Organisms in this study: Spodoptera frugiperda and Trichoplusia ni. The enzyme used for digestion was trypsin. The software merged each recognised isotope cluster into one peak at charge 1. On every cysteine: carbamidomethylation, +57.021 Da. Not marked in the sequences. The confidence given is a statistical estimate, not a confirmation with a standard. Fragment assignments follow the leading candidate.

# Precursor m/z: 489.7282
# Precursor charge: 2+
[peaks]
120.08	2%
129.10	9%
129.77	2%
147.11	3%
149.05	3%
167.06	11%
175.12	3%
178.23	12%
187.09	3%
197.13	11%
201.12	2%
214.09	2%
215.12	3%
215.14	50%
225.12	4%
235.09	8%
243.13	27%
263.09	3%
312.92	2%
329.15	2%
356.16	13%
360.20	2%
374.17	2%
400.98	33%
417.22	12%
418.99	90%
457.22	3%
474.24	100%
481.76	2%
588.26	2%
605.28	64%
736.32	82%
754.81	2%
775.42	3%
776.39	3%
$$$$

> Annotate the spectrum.
y6 (474.24), y8 (736.32), y7 (605.28), a2 (215.14), b2 (243.13), b3-H2O (356.16), y5 (417.22), MM-CO internal (235.09), b2-H2O (225.12), y2-NH3 (215.12), y1 (175.12), MM internal (263.09), y6-NH3 (457.22), y4 (360.20), y7-NH3 (588.26), b3 (374.17)

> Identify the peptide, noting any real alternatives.
EIMMGGGAGR, secure, 99%

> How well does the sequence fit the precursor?
The theoretical m/z is 489.7284, which gives an error of -0.4 ppm.

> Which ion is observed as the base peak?
For m/z 474.24, the assignment is y6: the last 6 residues (GGGAGR), charge 1+.